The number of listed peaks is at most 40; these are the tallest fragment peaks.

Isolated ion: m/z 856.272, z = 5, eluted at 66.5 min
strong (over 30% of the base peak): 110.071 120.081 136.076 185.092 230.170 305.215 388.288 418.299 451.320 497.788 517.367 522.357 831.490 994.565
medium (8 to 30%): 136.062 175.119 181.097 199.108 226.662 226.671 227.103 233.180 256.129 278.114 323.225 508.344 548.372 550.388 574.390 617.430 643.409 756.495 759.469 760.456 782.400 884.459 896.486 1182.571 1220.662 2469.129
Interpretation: (ac)-AAAAK(tmtpro)PNNLSLVVHGPGDLRLENYPIPEPGPNEVLLR (uncertain)
Precursor neutral mass: 4276.324 Da
Assignments:
136.076	Y immonium
110.071	H immonium
305.215	intact tag
994.565	y9
185.092	b2
497.788	y9^2
759.469	b5
175.119	y1
256.129	b3
1220.662	y11

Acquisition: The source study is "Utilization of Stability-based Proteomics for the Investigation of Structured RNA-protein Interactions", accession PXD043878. Sample: Homo sapiens. Peptides were produced with trypsin as the protease. Precursors were fragmented using HCD; instrument: Orbitrap Exploris 480.